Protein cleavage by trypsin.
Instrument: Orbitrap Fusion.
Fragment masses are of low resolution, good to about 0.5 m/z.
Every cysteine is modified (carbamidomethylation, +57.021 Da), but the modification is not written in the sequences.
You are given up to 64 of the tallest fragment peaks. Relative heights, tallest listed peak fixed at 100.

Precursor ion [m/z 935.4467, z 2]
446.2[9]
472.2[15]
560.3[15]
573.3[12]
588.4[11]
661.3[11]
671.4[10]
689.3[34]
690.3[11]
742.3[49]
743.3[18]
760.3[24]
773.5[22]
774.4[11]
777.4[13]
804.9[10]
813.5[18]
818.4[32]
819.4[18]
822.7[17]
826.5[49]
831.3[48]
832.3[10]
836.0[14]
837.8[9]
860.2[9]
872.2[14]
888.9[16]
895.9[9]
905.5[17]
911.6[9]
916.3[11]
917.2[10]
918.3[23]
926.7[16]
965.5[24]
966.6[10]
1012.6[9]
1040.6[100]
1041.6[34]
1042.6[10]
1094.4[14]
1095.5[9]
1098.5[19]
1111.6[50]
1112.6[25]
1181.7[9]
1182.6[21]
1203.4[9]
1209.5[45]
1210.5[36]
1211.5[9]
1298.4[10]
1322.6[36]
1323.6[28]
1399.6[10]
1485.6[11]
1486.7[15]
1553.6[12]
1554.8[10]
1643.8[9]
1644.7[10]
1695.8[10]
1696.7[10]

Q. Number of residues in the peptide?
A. Residues: 16.

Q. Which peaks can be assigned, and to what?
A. 446.2: y(4); 560.3: y(5) +N; 689.3: y(6) +E; 818.4: y(7) +E; 965.5: y(8) +F; 1094.4: y(9) +E; 1209.5: y(10) +D; 1322.6: y(11) +L; 1485.6: y(12) +Y; 1643.8: y(14) +SA; 905.5: b(8); 1181.7: b(10) +FE; 1553.6: b(13) +ENE; 1695.8: b(15) +AA; 671.4: y(6)-H2O; 926.7: precursor-H2O++; 690.3: y(6) 13C; 819.4: y(7) 13C; 966.6: y(8) 13C; 1095.5: y(9) 13C; 1210.5: y(10) 13C; 1323.6: y(11) 13C; 1554.8: b(13) 13C; 1644.7: y(14) 13C; 1696.7: b(15) 13C

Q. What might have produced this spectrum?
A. LISAYLDEFEENEAAR 0.99

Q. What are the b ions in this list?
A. b8, b10, b13 and b15.

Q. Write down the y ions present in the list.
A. y4, y5, y6, y7, y8, y9, y10, y11, y12 and y14.